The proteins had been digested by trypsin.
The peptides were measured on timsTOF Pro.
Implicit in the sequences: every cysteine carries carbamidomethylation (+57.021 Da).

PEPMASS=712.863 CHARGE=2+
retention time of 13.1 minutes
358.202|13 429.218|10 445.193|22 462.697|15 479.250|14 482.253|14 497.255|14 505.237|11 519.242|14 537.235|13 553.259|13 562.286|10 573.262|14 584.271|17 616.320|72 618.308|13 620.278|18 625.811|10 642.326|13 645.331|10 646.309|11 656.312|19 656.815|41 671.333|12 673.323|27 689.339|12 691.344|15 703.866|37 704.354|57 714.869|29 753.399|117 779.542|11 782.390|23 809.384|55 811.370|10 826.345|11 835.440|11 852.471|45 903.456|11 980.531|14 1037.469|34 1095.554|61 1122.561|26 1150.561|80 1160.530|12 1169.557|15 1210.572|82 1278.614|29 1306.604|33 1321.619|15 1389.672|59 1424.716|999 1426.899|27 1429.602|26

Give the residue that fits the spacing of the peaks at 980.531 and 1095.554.
The separation is 115.023, consistent with aspartate (D) at residue mass 115.027.

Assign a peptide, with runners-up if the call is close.
#1 LTDDQVHNNIQK | confident

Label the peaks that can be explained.
445.193 (b4), 482.253 (y8-NH3^2), 519.242 (b9^2), 573.262 (b5), 656.312 (y11^2), 703.866 (precursor-H2O^2), 704.354 (precursor-NH3^2), 753.399 (y6), 809.384 (b7), 835.440 (y7-NH3), 852.471 (y7), 980.531 (y8), 1037.469 (b9), 1095.554 (y9), 1122.561 (a10), 1150.561 (b10), 1210.572 (y10), 1278.614 (b11), 1424.716 (precursor)

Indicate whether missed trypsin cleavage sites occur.
No, none.